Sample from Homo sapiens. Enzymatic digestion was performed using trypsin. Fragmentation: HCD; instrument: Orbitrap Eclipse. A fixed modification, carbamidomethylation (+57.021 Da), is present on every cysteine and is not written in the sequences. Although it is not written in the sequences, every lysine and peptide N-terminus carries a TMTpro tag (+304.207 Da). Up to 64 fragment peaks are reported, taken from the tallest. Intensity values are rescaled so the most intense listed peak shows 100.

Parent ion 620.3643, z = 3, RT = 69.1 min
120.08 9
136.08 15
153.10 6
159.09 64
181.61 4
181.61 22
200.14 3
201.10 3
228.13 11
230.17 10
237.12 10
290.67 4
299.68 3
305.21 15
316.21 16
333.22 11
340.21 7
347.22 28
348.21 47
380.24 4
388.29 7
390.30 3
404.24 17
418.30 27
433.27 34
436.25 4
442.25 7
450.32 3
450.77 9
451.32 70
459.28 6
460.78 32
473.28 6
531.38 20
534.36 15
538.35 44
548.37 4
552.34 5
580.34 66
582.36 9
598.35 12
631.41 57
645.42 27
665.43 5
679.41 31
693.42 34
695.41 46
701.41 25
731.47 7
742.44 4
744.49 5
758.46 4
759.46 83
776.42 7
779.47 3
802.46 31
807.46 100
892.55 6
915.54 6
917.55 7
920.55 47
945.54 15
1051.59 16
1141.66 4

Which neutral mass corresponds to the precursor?
Mass (neutral) 1858.071 Da, computed as (m/z − 1.00728) × 3.

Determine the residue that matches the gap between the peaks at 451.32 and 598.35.
The spacing comes out at 147.03. That corresponds to methionine (M) with oxidation, residue mass 147.04.

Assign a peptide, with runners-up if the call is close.
1. QFINLMLPM[Oxidation]K | 0.99

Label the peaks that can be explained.
- 120.08: imm. F
- 299.68: y2 2+
- 305.21: intact tag
- 316.21: y3-CH4SO 2+
- 348.21: y3 2+
- 433.27: b1
- 451.32: y1
- 534.36: y2-CH4SO
- 552.34: a2
- 580.34: b2
- 598.35: y2
- 631.41: y3-CH4SO
- 665.43: a3
- 693.42: b3
- 695.41: y3
- 744.49: y4-CH4SO
- 779.47: a4
- 807.46: b4
- 892.55: a5
- 920.55: b5
- 1051.59: b6

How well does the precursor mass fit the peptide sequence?
Taking 620.3641 as the calculated m/z, the error equals +0.3 ppm.

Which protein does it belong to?
DNA-dependent protein kinase catalytic subunit (PRKDC, P78527), residues 3966 to 3975.